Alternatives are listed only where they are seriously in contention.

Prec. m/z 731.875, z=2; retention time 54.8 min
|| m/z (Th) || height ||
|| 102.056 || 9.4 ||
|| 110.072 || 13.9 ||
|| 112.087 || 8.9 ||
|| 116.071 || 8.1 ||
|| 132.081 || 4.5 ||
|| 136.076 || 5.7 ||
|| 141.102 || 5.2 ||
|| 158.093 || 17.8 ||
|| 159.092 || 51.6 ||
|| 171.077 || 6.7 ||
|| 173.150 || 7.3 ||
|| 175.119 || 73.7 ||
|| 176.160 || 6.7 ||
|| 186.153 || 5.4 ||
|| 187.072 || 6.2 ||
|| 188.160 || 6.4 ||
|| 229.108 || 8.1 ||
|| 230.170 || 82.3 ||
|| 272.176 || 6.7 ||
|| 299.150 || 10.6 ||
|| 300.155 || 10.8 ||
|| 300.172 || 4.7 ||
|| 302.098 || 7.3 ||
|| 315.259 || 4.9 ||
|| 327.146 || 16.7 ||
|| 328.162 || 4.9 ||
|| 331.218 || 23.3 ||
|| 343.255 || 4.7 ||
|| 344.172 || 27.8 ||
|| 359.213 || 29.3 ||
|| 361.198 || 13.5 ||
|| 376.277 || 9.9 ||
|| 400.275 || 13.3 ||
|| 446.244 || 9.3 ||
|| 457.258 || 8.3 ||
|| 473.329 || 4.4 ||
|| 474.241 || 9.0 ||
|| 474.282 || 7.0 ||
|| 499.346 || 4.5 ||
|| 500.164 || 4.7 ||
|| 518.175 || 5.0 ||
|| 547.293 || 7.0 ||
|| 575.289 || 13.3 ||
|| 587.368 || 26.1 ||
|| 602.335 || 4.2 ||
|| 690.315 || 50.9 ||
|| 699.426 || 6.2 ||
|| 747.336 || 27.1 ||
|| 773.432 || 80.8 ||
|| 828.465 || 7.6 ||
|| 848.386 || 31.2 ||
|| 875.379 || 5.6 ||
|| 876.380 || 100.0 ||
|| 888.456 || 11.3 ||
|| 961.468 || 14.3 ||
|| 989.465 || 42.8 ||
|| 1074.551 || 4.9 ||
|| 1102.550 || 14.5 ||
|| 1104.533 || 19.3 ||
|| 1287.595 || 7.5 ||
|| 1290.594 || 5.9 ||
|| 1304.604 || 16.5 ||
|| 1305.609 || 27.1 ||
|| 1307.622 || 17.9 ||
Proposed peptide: [+229.1629]-ESEDGELLWR (99%)
PTMs: a TMT 6/10/11-plex tag on the N-terminus | Calculated monoisotopic mass: 1461.7303 Da | Share of listed intensity explained: 76% | Protein match: Regulator of microtubule dynamics protein 1 (Rmdn1, Q9DCV4) | Location: 106-115 | Organism: Mus musculus | Measured neutral mass: 1461.735 Da | Order taken from the database: none
Peak identities:
102.056  Imm-E
112.087  Imm-R-NH3
158.093  y1-NH3+
159.092  Imm-W
175.119  y1+
187.072  int GE
230.170  whole tag
272.176  int LW-CO
300.155  int GEL
300.172  int LW
302.098  int EDG
331.218  a1+
344.172  y2-NH3+
359.213  b1+
361.198  y2+
446.244  b2+
457.258  y3-NH3+
474.282  y3+
547.293  a3+
575.289  b3+
587.368  y4+
690.315  b4+
747.336  b5+
773.432  y6+
848.386  a6+
876.380  b6+
888.456  y7+
961.468  a7+
989.465  b7+
1074.551  a8+
1102.550  b8+
1104.533  y9+

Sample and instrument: The specimen is from Mus musculus. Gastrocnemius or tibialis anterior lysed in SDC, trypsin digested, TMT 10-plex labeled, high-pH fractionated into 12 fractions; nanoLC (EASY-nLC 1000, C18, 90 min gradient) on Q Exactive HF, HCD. Sample conditions: material: skeletal muscle. Digestion enzyme: trypsin. Instrument for these spectra: Q Exactive HF.